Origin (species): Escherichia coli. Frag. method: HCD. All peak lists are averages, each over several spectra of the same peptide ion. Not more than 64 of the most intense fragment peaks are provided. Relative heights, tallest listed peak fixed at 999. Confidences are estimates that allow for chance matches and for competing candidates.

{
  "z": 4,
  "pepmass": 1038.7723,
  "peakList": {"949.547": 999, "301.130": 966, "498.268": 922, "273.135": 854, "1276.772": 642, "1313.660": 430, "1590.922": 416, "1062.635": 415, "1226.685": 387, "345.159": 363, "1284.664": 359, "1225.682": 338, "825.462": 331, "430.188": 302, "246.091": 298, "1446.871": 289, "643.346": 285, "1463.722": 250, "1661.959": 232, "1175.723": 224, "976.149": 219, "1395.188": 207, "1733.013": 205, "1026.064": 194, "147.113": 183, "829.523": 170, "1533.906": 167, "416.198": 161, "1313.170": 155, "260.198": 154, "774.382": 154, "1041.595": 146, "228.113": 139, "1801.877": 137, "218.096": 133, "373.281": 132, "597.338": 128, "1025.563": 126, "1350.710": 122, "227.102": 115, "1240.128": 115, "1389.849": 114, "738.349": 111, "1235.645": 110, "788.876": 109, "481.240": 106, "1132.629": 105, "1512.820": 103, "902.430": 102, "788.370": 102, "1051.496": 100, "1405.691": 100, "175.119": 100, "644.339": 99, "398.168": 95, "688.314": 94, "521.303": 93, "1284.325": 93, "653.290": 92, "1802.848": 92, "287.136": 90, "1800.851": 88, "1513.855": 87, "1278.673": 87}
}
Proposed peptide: HYFGIN[Deamidated]WDRDVATPEIADIRN[Deamidated]VVAGDPSPDGQGTLLIK
Confidence in the match: probable, 90%
Modified residues: deamidation on N6 and deamidation on N21 | Elemental formula: C185H283N49O60 | Calculated mass: 4151.0600 Da | Matched intensity: 37% | Backbone bonds with an ion: 13 of 37
Annotation:
m/z 301.130: b2
m/z 273.135: a2
m/z 1226.685: y12 isotope
m/z 1284.664: y36 3+
m/z 1225.682: y12
m/z 825.462: y17-NH3 2+
m/z 430.188: b3-H2O
m/z 1026.064: y20 2+
m/z 147.113: y1
m/z 829.523: y8
m/z 260.198: y2
m/z 1041.595: y10
m/z 373.281: y3
m/z 738.349: b12 2+
m/z 1235.645: y35 3+
m/z 788.876: b13 2+
m/z 481.240: internal-YFGI
m/z 1051.496: b18 2+
m/z 398.168: internal-PDGQ
m/z 521.303: y10 2+
m/z 653.290: b10 2+
m/z 1802.848: b15
m/z 287.136: internal-QGT